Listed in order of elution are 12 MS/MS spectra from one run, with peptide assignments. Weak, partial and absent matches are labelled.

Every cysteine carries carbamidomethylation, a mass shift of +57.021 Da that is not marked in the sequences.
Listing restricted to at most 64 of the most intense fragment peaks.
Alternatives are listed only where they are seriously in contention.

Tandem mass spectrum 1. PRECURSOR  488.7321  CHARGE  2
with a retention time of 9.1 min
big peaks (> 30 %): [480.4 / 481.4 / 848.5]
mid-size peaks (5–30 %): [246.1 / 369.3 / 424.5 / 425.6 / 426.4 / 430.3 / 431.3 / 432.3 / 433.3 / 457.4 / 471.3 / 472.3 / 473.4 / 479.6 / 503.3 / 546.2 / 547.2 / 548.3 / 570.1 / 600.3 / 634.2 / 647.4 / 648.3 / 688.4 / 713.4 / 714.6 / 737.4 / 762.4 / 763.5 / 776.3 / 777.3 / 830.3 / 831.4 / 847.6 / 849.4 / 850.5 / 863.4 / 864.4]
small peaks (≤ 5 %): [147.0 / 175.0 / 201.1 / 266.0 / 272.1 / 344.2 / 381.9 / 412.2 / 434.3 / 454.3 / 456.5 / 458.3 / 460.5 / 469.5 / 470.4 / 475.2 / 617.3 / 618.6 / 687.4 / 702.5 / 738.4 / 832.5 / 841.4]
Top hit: not identified

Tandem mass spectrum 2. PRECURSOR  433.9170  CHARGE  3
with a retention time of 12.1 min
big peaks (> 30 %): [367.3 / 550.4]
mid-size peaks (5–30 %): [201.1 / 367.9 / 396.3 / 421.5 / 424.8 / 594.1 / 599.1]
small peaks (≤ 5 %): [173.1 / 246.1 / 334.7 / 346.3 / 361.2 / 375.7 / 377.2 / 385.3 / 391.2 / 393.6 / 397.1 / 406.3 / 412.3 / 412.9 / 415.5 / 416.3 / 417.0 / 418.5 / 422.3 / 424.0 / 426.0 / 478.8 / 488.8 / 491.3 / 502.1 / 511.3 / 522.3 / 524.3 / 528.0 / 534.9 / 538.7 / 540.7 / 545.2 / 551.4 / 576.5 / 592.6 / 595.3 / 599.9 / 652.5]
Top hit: LSAEEAAIRLAR
Est. probability: 0.90
Theoretical neutral mass: 1298.7306 Da
Precursor mass error: -1.1 ppm
Organism: Rattus norvegicus
Stretches of unproven order: A3-L10, A11-R12
Peak annotations:
| m/z | ion |
|---|---|
| 367.3 | y10^3 |
| 550.4 | y10^2 |
| 594.1 | y11^2 |
| 396.3 | y11^3 |
| 201.1 | b2 |
| 528.0 | b10^2 |
| 246.1 | y2 |

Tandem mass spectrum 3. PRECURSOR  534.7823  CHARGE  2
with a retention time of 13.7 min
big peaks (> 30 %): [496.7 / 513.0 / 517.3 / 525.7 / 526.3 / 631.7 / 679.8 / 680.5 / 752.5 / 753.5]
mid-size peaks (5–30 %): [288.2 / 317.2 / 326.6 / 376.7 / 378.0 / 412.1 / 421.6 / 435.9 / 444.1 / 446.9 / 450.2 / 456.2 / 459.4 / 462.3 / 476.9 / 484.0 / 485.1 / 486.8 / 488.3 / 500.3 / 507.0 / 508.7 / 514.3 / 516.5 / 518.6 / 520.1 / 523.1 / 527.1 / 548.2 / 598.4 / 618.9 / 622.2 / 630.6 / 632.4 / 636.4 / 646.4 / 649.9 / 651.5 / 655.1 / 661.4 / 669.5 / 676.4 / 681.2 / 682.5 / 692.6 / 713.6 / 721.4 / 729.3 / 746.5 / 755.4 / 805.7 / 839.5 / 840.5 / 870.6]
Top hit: SAGTPVHFPR
Est. probability: 0.95
Theoretical neutral mass: 1067.5512 Da
Precursor mass error: -1.1 ppm
Organism: Rattus norvegicus
Stretches of unproven order: S1-T4, P5-R10
Peak annotations:
| m/z | ion |
|---|---|
| 525.7 | precursor-18^2 |
| 752.5 | y6 |
| 753.5 | y6 iso1 |
| 632.4 | b7-18 |
| 317.2 | b4 |

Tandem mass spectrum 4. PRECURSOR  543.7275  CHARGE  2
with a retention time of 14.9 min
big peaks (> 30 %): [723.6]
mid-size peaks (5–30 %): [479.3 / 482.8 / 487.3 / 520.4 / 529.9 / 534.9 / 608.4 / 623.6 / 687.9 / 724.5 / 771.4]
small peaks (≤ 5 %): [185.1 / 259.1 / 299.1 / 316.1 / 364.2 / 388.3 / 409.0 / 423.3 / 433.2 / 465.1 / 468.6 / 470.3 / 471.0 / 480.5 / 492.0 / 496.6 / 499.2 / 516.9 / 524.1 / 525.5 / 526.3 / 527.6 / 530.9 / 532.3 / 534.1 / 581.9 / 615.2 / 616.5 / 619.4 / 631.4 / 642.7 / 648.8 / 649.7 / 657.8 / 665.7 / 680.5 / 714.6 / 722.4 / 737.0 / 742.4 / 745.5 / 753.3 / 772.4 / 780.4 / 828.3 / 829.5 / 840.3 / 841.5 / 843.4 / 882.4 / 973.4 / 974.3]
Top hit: not identified

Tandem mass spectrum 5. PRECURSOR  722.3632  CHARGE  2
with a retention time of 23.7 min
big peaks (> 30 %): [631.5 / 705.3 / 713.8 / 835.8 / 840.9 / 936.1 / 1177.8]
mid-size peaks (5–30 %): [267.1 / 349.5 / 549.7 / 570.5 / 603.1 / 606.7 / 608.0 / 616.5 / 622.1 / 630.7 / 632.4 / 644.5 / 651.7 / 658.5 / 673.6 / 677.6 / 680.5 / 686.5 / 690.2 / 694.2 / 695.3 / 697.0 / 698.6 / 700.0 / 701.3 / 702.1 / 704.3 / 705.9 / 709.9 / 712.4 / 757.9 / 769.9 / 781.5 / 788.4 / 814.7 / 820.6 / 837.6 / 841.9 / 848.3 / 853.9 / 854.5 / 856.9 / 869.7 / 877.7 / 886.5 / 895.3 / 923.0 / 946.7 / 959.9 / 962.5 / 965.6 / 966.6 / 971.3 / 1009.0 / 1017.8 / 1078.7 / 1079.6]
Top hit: HEVLEDNVGYLR
Est. probability: 0.99
Theoretical neutral mass: 1442.7154 Da
Precursor mass error: -2.5 ppm
Stretches of unproven order: H1-E2, E5-N7, V8-R12
Peak annotations:
| m/z | ion |
|---|---|
| 705.3 | b6-18 |
| 1177.8 | y10 |
| 713.8 | precursor-18^2 |
| 837.6 | b7 |
| 1078.7 | y9 |
| 1079.6 | y9 iso1 |
| 965.6 | y8 |
| 267.1 | b2 |

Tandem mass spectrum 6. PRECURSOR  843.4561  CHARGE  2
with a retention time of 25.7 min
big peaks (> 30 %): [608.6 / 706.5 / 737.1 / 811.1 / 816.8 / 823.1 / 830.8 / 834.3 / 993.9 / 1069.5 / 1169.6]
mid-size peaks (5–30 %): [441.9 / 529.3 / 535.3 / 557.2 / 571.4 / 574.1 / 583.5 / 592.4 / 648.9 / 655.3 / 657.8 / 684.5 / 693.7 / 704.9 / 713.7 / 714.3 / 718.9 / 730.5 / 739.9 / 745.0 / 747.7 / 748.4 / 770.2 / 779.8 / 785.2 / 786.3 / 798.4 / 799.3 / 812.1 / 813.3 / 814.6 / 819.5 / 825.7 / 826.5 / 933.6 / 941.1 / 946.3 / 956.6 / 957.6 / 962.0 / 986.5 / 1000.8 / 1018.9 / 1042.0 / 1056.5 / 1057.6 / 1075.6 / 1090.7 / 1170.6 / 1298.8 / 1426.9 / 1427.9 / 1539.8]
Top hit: LIEDGRGSEVIQEIK
Est. probability: 0.99
Theoretical neutral mass: 1684.8996 Da
Precursor mass error: -1.1 ppm
Organism: Rattus norvegicus
Stretches of unproven order: E3-D4, G5-R6, G7-E9, Q12-I14
Peak annotations:
| m/z | ion |
|---|---|
| 608.6 | y11^2 |
| 1169.6 | b11 |
| 834.3 | precursor-18^2 |
| 957.6 | b9 |
| 1056.5 | b10 |
| 1170.6 | b11 iso1 |
| 684.5 | b6 |
| 1057.6 | b10 iso1 |
| 1539.8 | b14 |
| 730.5 | y13^2 |

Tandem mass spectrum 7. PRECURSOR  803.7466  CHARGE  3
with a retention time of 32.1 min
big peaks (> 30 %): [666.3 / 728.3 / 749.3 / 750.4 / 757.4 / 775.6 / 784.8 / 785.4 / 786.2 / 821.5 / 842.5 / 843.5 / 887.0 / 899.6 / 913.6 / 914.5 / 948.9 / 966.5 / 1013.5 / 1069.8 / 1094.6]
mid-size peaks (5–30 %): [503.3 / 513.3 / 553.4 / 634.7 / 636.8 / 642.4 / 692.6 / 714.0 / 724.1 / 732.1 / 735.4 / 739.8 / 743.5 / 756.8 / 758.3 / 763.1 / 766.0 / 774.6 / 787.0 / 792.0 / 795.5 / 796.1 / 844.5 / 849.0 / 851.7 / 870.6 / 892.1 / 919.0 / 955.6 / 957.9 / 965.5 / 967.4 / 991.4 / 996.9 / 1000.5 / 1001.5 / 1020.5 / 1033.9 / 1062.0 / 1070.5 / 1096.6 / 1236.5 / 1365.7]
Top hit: LPKNETDESQIQLAGGDVELPR
Est. probability: 0.90
Theoretical neutral mass: 2408.2183 Da
Precursor mass error: -0.1 ppm
Organism: Rattus norvegicus
Stretches of unproven order: L1-Q10, I11-Q12, D17-V18, P21-R22
Peak annotations:
| m/z | ion |
|---|---|
| 1013.5 | b19^2 |
| 1069.8 | b20^2 |
| 785.4 | y7 |
| 784.8 | b14^2 |
| 913.6 | y9 |
| 842.5 | y8 |
| 948.9 | b18^2 |
| 775.6 | b14-18^2 |
| 843.5 | y8 iso1 |
| 749.3 | b13^2 |
| 728.3 | y6 |
| 1365.7 | b12-18 |
| 692.6 | b12^2 |
| 634.7 | y12^2 |

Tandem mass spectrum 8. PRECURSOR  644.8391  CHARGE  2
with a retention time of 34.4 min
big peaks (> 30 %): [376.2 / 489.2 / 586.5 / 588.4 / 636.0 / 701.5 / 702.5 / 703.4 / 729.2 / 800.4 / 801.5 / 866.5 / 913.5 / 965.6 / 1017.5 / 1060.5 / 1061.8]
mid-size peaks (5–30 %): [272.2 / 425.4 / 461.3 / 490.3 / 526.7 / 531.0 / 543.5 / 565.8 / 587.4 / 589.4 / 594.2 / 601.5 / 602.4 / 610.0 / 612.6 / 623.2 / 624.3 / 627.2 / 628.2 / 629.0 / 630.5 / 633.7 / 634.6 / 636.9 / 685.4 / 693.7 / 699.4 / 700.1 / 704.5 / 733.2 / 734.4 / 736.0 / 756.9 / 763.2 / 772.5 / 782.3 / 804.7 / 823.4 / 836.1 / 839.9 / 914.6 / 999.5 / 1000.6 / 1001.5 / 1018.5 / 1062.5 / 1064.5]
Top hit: GDVSNDVLLTGAK
Est. probability: 0.90
Theoretical neutral mass: 1287.6670 Da
Precursor mass error: -2.6 ppm
Organism: Rattus norvegicus
Stretches of unproven order: G1-V3, S4-D6, T10-K13
Peak annotations:
| m/z | ion |
|---|---|
| 701.5 | y7 |
| 800.4 | b8 |
| 489.2 | y5 |
| 801.5 | b8 iso1 |
| 913.5 | b9 |
| 702.5 | y7 iso1 |
| 1017.5 | y10 |
| 636.0 | precursor-18^2 |
| 376.2 | y4 |
| 272.2 | b3 |
| 914.6 | b9 iso1 |
| 1018.5 | y10 iso1 |
| 602.4 | y6 |
| 999.5 | y10-18 |

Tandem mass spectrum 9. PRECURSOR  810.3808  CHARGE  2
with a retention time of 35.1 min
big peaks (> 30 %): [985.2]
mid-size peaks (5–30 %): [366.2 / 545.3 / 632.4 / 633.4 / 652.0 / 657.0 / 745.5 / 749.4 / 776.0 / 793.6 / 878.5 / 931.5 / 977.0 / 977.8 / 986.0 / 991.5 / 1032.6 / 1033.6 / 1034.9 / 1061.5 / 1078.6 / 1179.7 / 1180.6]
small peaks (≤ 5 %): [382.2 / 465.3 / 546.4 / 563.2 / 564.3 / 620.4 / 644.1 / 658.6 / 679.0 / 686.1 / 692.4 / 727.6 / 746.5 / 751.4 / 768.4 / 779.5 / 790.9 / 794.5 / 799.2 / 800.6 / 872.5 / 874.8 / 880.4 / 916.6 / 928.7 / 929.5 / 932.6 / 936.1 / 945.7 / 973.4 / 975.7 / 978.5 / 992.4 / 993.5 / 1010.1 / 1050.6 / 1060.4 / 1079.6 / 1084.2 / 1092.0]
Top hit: no reliable match

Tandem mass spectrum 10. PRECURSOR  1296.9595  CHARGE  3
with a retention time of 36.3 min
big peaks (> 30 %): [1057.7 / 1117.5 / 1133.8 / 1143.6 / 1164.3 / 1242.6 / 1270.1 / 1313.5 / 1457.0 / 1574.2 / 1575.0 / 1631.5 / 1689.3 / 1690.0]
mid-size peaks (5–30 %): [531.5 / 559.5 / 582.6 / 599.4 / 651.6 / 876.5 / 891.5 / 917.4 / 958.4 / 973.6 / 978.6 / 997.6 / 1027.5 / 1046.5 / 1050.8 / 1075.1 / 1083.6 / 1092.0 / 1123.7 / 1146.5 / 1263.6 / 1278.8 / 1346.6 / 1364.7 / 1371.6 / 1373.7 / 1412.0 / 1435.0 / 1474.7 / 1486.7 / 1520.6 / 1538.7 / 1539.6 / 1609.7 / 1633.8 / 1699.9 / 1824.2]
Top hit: EAVNVTEISQYEAKRPVSGEYGPAAVPECEPGLGER
Est. probability: 0.90
Theoretical neutral mass: 3887.8636 Da
Precursor mass error: -1.8 ppm
Organism: Rattus norvegicus
Stretches of unproven order: E1-V5, T6-E7, I8-E12, A13-K14, R15-V17, S18-Y21, G22-A24, C29-E30, G32-R36
Peak annotations:
| m/z | ion |
|---|---|
| 1143.6 | y10 |
| 1164.3 | y22^2 |
| 1574.2 | y29^2 |
| 1631.5 | b30^2 |
| 1242.6 | y11 |
| 1689.3 | y31^2 |
| 1313.5 | y12 |
| 531.5 | y5 |
| 1364.7 | b26-18^2 |
| 1346.6 | b12-17 |
| 1263.6 | y24^2 |
| 1486.7 | b28^2 |
| 917.4 | y8 |
| 1373.7 | b26^2 |
| 1538.7 | y15 |
| 958.4 | b17^2 |
| 1520.6 | y15-18 |
| 1046.5 | y9 |

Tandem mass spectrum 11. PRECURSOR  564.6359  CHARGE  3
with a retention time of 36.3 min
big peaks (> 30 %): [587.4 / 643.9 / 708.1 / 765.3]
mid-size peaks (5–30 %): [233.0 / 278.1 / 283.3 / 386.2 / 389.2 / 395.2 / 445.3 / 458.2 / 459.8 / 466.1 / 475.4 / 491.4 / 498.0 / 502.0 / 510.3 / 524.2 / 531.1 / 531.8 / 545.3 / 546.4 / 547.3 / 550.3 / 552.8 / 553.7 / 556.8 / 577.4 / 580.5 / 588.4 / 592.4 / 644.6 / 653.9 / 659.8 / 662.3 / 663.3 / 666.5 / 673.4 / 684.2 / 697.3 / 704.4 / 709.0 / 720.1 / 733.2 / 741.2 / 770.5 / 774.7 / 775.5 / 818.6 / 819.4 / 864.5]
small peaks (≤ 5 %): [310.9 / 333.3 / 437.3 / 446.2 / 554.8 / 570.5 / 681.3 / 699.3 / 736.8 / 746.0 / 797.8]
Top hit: unknown

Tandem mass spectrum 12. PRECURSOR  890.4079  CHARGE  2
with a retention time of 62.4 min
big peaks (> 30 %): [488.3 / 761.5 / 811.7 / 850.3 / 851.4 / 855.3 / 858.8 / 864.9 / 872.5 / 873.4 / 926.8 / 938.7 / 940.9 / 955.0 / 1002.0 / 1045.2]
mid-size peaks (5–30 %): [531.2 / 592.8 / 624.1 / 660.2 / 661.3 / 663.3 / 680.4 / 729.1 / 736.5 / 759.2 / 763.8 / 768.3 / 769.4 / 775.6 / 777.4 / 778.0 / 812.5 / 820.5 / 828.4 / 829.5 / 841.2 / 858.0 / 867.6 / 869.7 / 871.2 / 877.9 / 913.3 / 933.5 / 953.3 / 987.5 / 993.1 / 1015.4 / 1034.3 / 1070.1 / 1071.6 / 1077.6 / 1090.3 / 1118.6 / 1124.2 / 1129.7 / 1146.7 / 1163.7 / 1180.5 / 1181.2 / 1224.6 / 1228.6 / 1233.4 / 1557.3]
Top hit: unassigned

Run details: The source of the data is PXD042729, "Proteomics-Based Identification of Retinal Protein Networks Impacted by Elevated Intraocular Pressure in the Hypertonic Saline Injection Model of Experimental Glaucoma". Taxon: Rattus norvegicus. The digest was prepared with trypsin. The peptides were measured on LTQ Orbitrap Velos. Low-resolution MS/MS; allow 0.5 m/z on fragment masses.